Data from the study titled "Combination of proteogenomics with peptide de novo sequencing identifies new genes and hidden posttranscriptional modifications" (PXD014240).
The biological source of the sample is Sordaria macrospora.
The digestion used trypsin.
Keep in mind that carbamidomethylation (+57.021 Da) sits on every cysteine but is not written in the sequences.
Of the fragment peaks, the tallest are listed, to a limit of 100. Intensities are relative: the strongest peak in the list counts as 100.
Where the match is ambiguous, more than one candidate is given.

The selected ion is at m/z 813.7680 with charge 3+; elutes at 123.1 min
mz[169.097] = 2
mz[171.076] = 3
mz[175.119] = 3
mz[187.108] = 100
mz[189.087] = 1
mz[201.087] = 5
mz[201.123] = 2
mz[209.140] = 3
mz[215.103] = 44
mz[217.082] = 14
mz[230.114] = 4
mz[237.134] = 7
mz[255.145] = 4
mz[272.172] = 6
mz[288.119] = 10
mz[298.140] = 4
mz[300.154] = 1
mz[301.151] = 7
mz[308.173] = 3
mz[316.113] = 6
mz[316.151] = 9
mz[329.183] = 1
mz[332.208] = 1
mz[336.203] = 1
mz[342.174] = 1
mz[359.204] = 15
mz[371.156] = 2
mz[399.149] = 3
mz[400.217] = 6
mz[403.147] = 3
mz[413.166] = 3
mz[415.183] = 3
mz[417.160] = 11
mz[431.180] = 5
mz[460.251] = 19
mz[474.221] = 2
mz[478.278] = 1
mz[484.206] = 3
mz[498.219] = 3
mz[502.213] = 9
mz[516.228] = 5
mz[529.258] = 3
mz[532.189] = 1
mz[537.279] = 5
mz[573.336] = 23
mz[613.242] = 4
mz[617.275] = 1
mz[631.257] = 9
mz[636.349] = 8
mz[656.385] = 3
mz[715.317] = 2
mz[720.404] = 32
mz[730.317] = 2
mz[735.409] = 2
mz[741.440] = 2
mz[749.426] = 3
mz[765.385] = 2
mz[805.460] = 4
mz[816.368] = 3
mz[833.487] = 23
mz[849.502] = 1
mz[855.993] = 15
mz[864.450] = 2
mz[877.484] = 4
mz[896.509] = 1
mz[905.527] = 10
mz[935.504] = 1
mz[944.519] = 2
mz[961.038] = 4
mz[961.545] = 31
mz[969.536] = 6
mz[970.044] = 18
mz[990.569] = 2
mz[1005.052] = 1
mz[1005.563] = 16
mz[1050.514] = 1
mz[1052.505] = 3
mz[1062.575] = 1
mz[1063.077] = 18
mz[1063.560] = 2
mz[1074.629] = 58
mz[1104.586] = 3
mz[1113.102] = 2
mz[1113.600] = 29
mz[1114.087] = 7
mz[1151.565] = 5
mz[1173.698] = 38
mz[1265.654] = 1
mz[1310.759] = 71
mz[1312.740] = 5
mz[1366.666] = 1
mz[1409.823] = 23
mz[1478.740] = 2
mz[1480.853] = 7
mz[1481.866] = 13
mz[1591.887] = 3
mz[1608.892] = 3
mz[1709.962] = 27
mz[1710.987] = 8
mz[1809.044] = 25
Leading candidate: DVTDAEVTQAVHVLQLFLTSPR 99%
Modifications: none
Formula: C108H175N29O35
Monoisotopic mass: 2438.2805 Da
Bonds covered: 19 of 21
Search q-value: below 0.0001
From protein: Coatomer subunit gamma (SMACR_05435, A0A8S8ZPL8)
Taxon: Sordaria macrospora
Observed mass: 2438.282 Da
Residues whose order the peaks leave open: D1-V2, T8-Q9
Assigned peaks: 187.108 a2, 1310.759 y11, 1074.629 y9, 215.103 b2, 1173.698 y10, 720.404 y6, 961.545 y8, 1709.962 y15, 1809.044 y16, 573.336 y5, 1409.823 y12, 833.487 y7, 460.251 y4, 359.204 y3, 217.082 TD internal, 1481.866 y13 iso1, 417.160 TDAE internal, 288.119 TDA internal, 631.257 b6, 316.151 b3, 502.213 b5, 1480.853 y13, 301.151 TQA internal, 237.134 VH internal, 400.217 VTQA internal, 969.536 y17++, 316.113 DAE internal, 272.172 y2, 201.087 AE internal, 431.180 b4, 255.145 y2-NH3, 298.140 b3-H2O, 230.114 TQ internal, 961.038 y17-NH3++, 613.242 b6-H2O, 1591.887 y14-NH3, 415.183 DAEV internal, 1104.586 y20-NH3++, 484.206 b5-H2O, 413.166 b4-H2O, 171.076 TS-H2O internal, 308.173 AVH internal, 209.140 VH-CO internal, 175.119 y1, 1113.102 y20++, 944.519 y8-NH3, 1478.740 b14, 730.317 b7, 474.221 a5, 201.123 VT internal, 336.203 VHV internal, 1062.575 y19++, 329.183 VTQ internal, 1005.052 y18++, 189.087 TS internal, 478.278 HVLQ internal, 342.174 y3-NH3, 896.509 y16-NH3++, 300.154 AEV internal